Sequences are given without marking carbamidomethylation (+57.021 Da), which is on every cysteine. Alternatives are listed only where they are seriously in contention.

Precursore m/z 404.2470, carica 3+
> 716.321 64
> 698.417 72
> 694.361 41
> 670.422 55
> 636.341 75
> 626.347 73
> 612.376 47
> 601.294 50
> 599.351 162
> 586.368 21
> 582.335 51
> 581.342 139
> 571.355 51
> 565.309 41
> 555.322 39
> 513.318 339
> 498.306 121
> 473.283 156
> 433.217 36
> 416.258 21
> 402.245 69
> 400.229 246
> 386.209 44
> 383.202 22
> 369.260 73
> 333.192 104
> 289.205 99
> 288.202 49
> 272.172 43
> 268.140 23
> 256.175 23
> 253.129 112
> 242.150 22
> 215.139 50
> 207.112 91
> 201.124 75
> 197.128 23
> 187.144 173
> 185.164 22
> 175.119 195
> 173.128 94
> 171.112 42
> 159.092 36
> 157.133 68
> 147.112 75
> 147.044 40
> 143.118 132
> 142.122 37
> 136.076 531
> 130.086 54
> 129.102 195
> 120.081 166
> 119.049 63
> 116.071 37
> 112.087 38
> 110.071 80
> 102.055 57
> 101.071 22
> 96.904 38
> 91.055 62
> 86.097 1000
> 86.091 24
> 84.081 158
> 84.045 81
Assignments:
imm L/I 86.097
y(4) 513.318
y(3) 400.229
b(2)-NH3^2 120.081
b(5) 599.351
b(5)-H2O 581.342
b(4) 498.306
internal TV-CO 173.128
imm E-H2O 84.045
internal TV 201.124
b(3) 369.260
b(6) 698.417
imm E 102.055
a(6) 670.422
a(5) 571.355
y(5) 612.376
y(2) 272.172
imm R-NH3 112.087
y(1) 116.071
b(2) 256.175
y(3)-NH3 383.202
imm Q 101.071
internal IQ 242.150
Suggested sequence: RVLETVIQRP
Assignment confidence: secure, 99%
Calculated monoisotopic mass: 1209.7194 Da
Precursor error: -0.2 ppm
Bonds covered: 8 of 9
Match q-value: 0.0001

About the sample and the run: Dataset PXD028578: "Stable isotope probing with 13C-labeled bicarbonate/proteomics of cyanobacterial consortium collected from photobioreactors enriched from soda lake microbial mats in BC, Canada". Sample conditions: organism: cyanobacterial consortium (Candidatus Phormidium alkaliphilum with heterotrophic bacteria); material: cell pellet; treatment: 13C-bicarbonate (2% 13C); setting: stirred photobioreactor, 16:8 h light:dark. Proteins were subjected to digestion with trypsin. Acquisition: HCD on Q Exactive.